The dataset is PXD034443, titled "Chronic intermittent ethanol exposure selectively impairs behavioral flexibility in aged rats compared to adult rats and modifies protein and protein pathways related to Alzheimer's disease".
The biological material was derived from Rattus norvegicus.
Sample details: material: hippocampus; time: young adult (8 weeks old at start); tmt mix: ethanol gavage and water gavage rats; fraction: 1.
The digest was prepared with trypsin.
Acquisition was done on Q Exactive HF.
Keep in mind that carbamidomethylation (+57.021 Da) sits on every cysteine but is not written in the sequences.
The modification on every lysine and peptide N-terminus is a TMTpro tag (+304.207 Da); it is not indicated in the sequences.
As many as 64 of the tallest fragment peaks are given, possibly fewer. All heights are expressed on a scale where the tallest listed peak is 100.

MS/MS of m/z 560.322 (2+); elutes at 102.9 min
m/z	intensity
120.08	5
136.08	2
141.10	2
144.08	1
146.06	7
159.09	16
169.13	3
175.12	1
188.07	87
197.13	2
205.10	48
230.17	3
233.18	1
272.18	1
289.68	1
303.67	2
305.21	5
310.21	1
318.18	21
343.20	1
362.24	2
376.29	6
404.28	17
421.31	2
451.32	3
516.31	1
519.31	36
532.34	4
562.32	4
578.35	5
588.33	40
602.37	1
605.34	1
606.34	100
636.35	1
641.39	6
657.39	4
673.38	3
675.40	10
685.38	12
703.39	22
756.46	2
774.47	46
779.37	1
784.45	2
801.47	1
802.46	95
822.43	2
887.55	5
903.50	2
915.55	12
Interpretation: VDSPVLW
Confidence: 0.99
Calculated monoisotopic mass: 1118.6297 Da
Organism: Rattus norvegicus
Neutral mass: 1118.629 Da
Stretches of unproven order: none
Peak annotations:
| m/z | ion |
|---|---|
| 159.09 | imm. W |
| 169.13 | internal PV-CO |
| 197.13 | internal PV |
| 205.10 | y1 |
| 305.21 | cleaved tag |
| 310.21 | internal PVL |
| 318.18 | y2 |
| 376.29 | a1 |
| 404.28 | b1 |
| 519.31 | b2 |
| 578.35 | a3 |
| 588.33 | b3-H2O |
| 606.34 | b3 |
| 675.40 | a4 |
| 685.38 | b4-H2O |
| 703.39 | b4 |
| 774.47 | a5 |
| 784.45 | b5-H2O |
| 802.46 | b5 |
| 887.55 | a6 |
| 915.55 | b6 |